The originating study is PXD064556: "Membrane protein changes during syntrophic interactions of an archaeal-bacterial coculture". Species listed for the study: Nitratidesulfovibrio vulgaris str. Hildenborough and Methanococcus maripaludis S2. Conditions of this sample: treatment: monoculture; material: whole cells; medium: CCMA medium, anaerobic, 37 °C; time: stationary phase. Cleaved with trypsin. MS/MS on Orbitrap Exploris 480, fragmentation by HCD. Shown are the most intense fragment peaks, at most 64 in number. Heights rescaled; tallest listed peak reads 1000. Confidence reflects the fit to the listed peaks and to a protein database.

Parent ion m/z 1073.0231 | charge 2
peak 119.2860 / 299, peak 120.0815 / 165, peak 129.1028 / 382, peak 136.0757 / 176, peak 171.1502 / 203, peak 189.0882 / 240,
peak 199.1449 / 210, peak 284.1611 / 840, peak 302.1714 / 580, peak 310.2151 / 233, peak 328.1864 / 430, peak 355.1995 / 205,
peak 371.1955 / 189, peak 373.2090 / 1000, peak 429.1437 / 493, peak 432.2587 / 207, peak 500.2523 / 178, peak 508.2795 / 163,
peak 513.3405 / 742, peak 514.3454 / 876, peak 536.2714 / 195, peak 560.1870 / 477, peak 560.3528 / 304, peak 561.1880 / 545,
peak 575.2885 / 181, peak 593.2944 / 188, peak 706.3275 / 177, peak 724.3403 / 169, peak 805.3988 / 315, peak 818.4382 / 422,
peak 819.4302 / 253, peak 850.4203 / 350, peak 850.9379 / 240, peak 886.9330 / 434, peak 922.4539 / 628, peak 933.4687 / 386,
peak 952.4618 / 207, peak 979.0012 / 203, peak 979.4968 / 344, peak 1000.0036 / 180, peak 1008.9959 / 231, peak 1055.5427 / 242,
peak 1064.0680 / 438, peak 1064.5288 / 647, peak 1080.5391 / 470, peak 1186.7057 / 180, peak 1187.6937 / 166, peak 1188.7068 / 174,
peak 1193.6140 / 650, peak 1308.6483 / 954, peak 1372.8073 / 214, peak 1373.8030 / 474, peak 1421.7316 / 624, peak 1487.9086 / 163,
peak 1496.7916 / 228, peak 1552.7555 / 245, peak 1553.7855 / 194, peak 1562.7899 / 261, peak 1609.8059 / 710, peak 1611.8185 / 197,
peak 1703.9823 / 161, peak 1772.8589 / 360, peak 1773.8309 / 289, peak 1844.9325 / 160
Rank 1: STIAYGMIDLFDEEKREK - 0.90
Mods: none
Molecular formula: C94H149N23O32S
Calculated monoisotopic mass: 2144.0460 Da
Bonds covered: 13 of 17
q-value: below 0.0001
Observed mass: 2144.032 Da
Explained peaks: 120.0815 (imm. F) | 129.1028 (y1-H2O) | 136.0757 (imm. Y) | 189.0882 (b2) | 284.1611 (b3-H2O) | 302.1714 (b3) | 355.1995 (b4-H2O) | 373.2090 (b4) | 432.2587 (y3) | 508.2795 (a5) | 536.2714 (b5) | 560.3528 (y4) | 575.2885 (b6-H2O) | 593.2944 (b6) | 706.3275 (b7-H2O) | 724.3403 (b7) | 805.3988 (y13++) | 818.4382 (y6) | 886.9330 (y14++) | 922.4539 (y15++) | 933.4687 (y7) | 952.4618 (b9) | 979.0012 (y16++) | 979.4968 (y16++ M+1) | 1064.5288 (precursor-NH3++) | 1080.5391 (y8) | 1193.6140 (y9) | 1308.6483 (y10) | 1421.7316 (y11) | 1552.7555 (y12) | 1609.8059 (y13) | 1772.8589 (y14)